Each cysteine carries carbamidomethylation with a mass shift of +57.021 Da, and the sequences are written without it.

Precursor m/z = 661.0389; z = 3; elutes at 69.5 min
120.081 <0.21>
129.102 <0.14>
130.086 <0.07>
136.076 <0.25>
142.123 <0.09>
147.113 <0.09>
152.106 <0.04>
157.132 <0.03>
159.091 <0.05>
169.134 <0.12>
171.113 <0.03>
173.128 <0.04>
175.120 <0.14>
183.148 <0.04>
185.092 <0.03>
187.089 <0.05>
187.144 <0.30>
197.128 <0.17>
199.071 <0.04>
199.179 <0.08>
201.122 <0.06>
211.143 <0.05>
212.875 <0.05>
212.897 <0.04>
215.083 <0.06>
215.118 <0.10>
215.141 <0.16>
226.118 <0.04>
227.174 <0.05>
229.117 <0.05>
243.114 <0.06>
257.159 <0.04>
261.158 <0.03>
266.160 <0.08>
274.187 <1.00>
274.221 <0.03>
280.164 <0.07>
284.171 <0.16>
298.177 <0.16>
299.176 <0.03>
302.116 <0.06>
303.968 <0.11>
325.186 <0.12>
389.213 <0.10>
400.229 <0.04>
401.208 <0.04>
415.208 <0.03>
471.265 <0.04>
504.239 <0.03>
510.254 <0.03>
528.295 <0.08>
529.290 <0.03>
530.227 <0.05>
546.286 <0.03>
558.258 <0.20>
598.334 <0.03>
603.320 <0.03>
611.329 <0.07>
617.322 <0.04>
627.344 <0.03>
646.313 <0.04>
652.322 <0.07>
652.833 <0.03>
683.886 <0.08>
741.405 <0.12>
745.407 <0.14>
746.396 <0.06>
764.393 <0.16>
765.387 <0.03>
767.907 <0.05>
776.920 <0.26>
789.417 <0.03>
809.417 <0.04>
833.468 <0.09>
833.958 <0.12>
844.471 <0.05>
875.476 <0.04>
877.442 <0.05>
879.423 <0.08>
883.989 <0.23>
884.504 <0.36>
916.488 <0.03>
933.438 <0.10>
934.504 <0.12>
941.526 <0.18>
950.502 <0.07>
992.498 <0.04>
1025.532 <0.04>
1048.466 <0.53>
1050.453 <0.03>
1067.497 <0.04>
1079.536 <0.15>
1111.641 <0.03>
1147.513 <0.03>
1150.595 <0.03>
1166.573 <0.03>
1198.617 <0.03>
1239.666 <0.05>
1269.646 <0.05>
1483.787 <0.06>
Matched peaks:
y1: 147.113
y2: 284.171
y3: 415.208
y4: 528.295
y8: 950.502
y10^2: 627.344
y11^2: 683.886
y12^2: 741.405
y13^2: 776.920
y14^2: 833.468
y15^2: 883.989
y16^2: 934.504
b2: 215.141
b8: 875.476
y1-H2O: 129.102
y1-NH3: 130.086
y2-H2O: 266.160
y13-H2O^2: 767.907
b2-H2O: 197.128
b3-H2O: 298.177
a2: 187.144
immonium F: 120.081
Possible peptides:
1. LTTLADLFRPPIDLMHK | 99%
Mods: none; Formula: C91H149N23O24S; Precursor mass error: +4.1 ppm; Intensity explained: 30%; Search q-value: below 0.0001; Protein match: UBX domain-containing protein 7 (UBXN7, O94888); Residues: 135-151; Protein's organism: Homo sapiens; Observed mass: 1980.095 Da
Probable second peptide in the scan: ESYPVFYLFR [z=2] - y1 175.120, y4 598.334, y5 745.407, y6 844.471, y7 941.526

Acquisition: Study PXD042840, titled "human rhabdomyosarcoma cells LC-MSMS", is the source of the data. Sample species: Homo sapiens. Sample details: run type: blank. Peptides were generated by digestion with trypsin. Setup: Q Exactive HF, HCD.